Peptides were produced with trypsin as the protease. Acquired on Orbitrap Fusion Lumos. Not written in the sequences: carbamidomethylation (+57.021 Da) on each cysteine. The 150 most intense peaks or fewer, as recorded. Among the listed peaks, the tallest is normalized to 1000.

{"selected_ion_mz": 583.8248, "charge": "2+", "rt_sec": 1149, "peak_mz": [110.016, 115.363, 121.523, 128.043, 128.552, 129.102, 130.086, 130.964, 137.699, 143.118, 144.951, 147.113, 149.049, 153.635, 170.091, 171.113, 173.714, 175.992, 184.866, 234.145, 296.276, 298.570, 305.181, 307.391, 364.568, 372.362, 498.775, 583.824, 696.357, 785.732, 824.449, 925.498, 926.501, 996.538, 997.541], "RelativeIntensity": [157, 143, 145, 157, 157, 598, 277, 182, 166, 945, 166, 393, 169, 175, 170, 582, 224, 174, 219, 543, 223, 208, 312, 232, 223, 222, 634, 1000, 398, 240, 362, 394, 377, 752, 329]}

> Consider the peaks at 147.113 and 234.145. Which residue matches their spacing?
The interval measures 87.032 and matches serine (S), residue mass 87.032.

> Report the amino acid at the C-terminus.
Lysine (K)

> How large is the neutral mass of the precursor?
Neutral mass = 2 × (m/z − 1.00728) = 1165.635 Da.

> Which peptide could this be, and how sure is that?
AVATKEYVASK - firm

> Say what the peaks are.
583.82 [parent++]; 143.12 [a_2+]; 996.54 [y_9+]; 498.78 [y_9++]; 129.10 [y_1-H2O+]; 171.11 [b_2+]; 234.15 [y_2+]; 696.36 [y_6+]; 925.50 [y_8+]; 147.11 [y_1+]; 926.50 [y_8+ 13C]; 824.45 [y_7+]; 997.54 [y_9+ 13C]; 305.18 [y_3+]; 130.09 [y_1-NH3+]

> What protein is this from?
Trimeric autotransporter adhesin (Fjoh_2050, A5FI90), residues 322 to 332.